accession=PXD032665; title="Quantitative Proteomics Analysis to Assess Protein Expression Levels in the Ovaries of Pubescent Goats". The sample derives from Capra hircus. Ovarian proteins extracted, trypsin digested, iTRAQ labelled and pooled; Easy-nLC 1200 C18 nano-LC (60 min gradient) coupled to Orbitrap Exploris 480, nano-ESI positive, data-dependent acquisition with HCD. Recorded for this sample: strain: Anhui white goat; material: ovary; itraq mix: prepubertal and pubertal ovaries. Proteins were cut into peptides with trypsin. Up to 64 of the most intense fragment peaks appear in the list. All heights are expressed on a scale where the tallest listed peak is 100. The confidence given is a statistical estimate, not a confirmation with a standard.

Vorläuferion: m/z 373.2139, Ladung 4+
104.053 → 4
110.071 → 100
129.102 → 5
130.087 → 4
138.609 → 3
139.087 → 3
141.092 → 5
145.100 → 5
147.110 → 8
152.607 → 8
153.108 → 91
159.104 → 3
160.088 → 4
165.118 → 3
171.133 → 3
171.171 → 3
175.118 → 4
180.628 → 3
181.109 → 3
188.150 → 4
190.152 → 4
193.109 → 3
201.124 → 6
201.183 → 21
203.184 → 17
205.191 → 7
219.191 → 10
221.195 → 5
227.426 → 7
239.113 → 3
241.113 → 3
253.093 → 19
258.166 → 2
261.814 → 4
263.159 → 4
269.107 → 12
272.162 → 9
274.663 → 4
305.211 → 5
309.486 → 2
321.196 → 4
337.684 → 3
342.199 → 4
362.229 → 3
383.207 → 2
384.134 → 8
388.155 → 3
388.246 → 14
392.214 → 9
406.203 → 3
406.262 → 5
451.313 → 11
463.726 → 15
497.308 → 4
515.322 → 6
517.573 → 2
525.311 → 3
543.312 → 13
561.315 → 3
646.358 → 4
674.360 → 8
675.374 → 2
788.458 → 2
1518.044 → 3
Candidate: [iTRAQ8plex]-THMHDLK[iTRAQ8plex]
Estimated confidence: 90%
Modified residues: an iTRAQ 8-plex tag on the N-terminus and an iTRAQ 8-plex tag on K7 | Monoisotopic mass: 1488.8332 Da | Precursor error: -4.5 ppm | Matched intensity: 37% | Cleavages seen: 5 of 6 | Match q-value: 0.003 | Neutral mass: 1488.826 Da | Order not fixed by the main ion series: H4-D5
Fragment ions: Imm-H (110.071), b5++ (463.726), b2 (543.312), y1 (451.313), b2++ (272.162), b3 (674.360), int MHD (384.134), a2 (515.322), b1 (406.262), tag ion (305.211), a3 (646.358), b2-H2O++ (263.159), Imm-M (104.053), b3++ (337.684), b2-H2O (525.311), b5+++ (309.486)